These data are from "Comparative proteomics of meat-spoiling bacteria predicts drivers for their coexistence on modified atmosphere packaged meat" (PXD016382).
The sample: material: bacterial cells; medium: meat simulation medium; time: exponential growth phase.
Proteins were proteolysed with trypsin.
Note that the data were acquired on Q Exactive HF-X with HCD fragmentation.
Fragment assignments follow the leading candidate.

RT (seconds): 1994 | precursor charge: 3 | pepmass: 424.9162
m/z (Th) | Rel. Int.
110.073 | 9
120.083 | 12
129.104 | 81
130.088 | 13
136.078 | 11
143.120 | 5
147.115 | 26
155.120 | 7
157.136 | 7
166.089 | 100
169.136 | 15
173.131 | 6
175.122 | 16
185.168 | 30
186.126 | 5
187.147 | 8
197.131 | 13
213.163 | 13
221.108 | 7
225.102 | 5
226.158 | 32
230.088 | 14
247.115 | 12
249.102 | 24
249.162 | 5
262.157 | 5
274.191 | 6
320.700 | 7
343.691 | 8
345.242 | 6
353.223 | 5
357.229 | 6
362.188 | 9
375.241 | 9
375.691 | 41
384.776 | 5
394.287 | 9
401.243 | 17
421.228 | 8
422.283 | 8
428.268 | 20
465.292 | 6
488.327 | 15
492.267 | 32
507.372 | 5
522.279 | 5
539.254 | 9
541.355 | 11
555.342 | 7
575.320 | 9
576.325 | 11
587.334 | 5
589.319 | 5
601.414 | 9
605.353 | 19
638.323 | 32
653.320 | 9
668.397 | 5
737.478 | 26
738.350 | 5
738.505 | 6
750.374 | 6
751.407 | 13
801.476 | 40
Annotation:
175.12: y1
274.19: y2
421.23: y3
492.27: y4
605.35: y5
801.48: y7
401.24: y7++
465.29: y8++
587.33: y10++
247.12: b2
357.23: y3-CH4SO
428.27: y4-CH4SO
541.36: y5-CH4SO
737.48: y7-CH4SO
Matches:
* VM[Oxidation]PKPVIAM[Oxidation]VR (confident, 99%)
Intensity explained: 24%
Cleavages seen: 9 of 10
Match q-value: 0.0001
From protein: 1,4-dihydroxy-2-naphthoyl-CoA synthase (menB, A0A1D2LP08)
Position in protein: 105-115
Precursor neutral mass: 1271.727 Da
Order taken from the database: P5-V6